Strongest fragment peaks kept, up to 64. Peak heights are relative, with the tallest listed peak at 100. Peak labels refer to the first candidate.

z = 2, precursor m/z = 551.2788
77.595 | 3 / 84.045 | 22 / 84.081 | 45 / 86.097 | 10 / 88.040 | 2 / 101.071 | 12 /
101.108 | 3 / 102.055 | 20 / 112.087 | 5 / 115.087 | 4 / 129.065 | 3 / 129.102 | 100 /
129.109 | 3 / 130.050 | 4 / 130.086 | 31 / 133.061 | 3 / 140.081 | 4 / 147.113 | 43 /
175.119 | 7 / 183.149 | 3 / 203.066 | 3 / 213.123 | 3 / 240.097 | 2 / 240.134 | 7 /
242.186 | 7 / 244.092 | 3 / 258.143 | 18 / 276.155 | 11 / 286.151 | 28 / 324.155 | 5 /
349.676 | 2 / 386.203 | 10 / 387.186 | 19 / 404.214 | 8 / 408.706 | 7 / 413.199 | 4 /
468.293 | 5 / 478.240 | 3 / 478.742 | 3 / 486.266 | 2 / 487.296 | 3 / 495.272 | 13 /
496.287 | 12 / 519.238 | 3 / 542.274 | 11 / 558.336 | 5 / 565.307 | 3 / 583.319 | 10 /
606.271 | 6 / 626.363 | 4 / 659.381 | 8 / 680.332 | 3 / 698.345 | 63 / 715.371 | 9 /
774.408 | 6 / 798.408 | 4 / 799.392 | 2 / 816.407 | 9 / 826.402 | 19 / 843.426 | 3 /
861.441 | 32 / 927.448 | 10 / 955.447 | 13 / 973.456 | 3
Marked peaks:
imm(E-H2O)	84.045
imm(K-NH3)	84.081
imm(L/I)	86.097
imm(D)	88.040
imm(Q)	101.071
imm(K)	101.108
a1	102.055
imm(R-NH3)	112.087
y1-H2O	129.102
b1	130.050
y1-NH3	130.086
y1	147.113
SD internal	203.066
b4-NH3 2+	240.134
DQ internal	244.092
y2-H2O	258.143
y2	276.155
b2	286.151
b6 2+	349.676
y3-H2O	386.203
y3-NH3	387.186
y3	404.214
y7 2+	408.706
a4	468.293
y8-NH3 2+	478.240
y8-NH3 2+ M+1	478.742
b4	496.287
y4	519.238
p-H2O 2+	542.274
b5-H2O	565.307
b5	583.319
y5	606.271
b6-H2O	680.332
b6	698.345
a7	798.408
y7	816.407
b7	826.402
a8	927.448
b8	955.447
First choice: [+42.0106]-SRPLSDQEK, 99%
Molecular formula: C45H76N14O18
Bonds covered: 7 of 8
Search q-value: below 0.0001
Precursor neutral mass: 1100.543 Da
Residues the ladder does not order: P3-L4

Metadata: Sampled organism(s): Homo sapiens. Conditions of this sample: material: brain tissue, Brodmann area 39; extract: sarkosyl-insoluble fraction; clinical group: progressive supranuclear palsy. The digestion used trypsin. Instrument and fragmentation method: Q Exactive HF, HCD.